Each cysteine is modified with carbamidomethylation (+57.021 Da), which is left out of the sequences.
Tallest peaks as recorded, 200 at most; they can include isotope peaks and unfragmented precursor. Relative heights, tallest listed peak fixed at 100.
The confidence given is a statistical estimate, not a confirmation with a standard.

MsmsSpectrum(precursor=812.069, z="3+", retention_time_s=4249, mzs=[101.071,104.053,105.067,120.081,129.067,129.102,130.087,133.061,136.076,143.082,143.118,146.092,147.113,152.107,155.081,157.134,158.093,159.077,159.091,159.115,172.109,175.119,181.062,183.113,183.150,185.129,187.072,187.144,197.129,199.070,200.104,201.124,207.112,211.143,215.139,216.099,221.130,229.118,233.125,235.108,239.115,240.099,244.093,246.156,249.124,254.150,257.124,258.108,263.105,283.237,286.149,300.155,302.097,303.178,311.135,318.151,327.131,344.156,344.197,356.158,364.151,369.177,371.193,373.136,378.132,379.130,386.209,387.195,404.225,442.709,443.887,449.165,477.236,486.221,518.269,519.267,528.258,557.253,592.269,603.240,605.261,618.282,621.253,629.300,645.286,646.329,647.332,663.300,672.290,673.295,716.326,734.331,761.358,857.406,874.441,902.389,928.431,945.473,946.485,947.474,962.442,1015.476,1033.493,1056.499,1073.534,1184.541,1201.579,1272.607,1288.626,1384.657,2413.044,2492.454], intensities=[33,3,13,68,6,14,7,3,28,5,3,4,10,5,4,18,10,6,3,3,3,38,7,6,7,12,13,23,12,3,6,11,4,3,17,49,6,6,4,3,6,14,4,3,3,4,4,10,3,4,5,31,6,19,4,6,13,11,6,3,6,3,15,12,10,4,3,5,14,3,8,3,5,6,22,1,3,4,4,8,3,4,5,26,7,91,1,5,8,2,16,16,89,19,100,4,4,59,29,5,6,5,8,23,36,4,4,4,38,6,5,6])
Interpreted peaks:
y1	175.119
y2	246.156
y3	303.178
y4	404.225
y5	518.269
y6	646.329
y7	761.358
y8	874.441
y9	945.473
y10	1073.534
y12	1288.626
b2	215.139
b4	477.236
b5	592.269
b6	663.300
b7	734.331
b9	962.442
b10	1033.493
y1-NH3	158.093
y3-NH3	286.149
y4-NH3	387.195
y6-NH3	629.300
y8-NH3	857.406
y10-NH3	1056.499
b2-H2O	197.129
b3-H2O	344.197
b6-H2O	645.286
b7-H2O	716.326
b10-H2O	1015.476
a2	187.144
int(GA)	129.067
int(AA)	143.082
int(AL-CO)	157.134
int(TG)	159.077
int(QA-CO)	172.109
int(IS-H2O)	183.113
int(AL)	185.129
int(DA)	187.072
int(QA)	200.104
int(IS)	201.124
int(SQ)	216.099
int(TF-CO)	221.130
int(LD)	229.118
int(FD-CO)	235.108
int(DQ)	244.093
int(TF)	249.124
int(QQ)	257.124
int(DAA)	258.108
int(FD)	263.105
int(ALD)	300.155
int(DDA)	302.097
int(SQQ)	344.156
int(TFD)	364.151
int(DAAL)	371.193
int(DDAA)	373.136
int(FDD)	378.132
int(FDDA)	449.165
Imm-Q	101.071
Imm-F	120.081
y5 isotope	519.267
y6 isotope	647.332
Suggested sequence: LTFDDAALDAISQQALDQNTGAR (prob. 99%)
Mods: none
Formula: C102H164N30O39
Theoretical neutral mass: 2433.1772 Da
Cleavages seen: 18 of 22
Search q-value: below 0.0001
Protein match: ATP-dependent Clp protease ATP-binding subunit ClpX (clpX, A0AA87NLW9)
Residues whose order the peaks leave open: L1-T2, F3-D4, L8-D9, S12-Q13

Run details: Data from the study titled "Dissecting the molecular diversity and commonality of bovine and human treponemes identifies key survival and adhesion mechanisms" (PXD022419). Sample details: material: cell pellet. Proteins were digested with trypsin. The mass spectrometer was Q Exactive.